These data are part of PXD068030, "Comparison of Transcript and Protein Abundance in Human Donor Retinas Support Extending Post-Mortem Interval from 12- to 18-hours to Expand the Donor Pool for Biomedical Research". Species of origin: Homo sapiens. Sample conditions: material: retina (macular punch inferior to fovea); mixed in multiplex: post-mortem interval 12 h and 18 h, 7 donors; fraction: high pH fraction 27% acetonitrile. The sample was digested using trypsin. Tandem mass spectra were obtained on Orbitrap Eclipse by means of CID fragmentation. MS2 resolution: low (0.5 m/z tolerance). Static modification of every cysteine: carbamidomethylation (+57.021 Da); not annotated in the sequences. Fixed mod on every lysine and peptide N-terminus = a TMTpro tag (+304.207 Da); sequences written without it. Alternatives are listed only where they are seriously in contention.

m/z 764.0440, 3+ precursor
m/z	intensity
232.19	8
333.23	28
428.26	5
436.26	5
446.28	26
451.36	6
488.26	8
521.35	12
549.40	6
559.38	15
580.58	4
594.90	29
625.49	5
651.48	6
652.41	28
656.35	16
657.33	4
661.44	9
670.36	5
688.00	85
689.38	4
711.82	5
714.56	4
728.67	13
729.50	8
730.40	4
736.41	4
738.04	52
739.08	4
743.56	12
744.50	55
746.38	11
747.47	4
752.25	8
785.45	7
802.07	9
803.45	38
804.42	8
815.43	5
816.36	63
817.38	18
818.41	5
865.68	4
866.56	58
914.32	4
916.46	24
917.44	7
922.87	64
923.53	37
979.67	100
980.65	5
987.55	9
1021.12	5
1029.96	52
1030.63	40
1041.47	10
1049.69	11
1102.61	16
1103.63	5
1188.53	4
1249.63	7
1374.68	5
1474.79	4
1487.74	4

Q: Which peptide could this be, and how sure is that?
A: MGYCPQFDAIDELLTGR - very high

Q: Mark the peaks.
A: 232.19 = y2; 333.23 = y3; 428.26 = y4-H2O; 436.26 = b1; 446.28 = y4; 521.35 = b6++; 559.38 = y5; 594.90 = b7++; 625.49 = y11++; 652.41 = b8++; 656.35 = b3; 657.33 = b3 M+1; 670.36 = y6-H2O; 688.00 = b9++; 689.38 = y12++; 738.04 = y13++; 744.50 = b10++; 785.45 = y7-H2O; 802.07 = b11++; 803.45 = y7; 804.42 = y7 M+1; 816.36 = b4; 817.38 = b4 M+1; 866.56 = b12++; 916.46 = y8; 917.44 = y8 M+1; 922.87 = b13++; 979.67 = b14++; 987.55 = y9; 1021.12 = b15-H2O++; 1029.96 = b15++; 1041.47 = b6; 1049.69 = b16-H2O++; 1102.61 = y10; 1103.63 = y10 M+1; 1188.53 = b7; 1249.63 = y11; 1374.68 = b9; 1474.79 = y13; 1487.74 = b10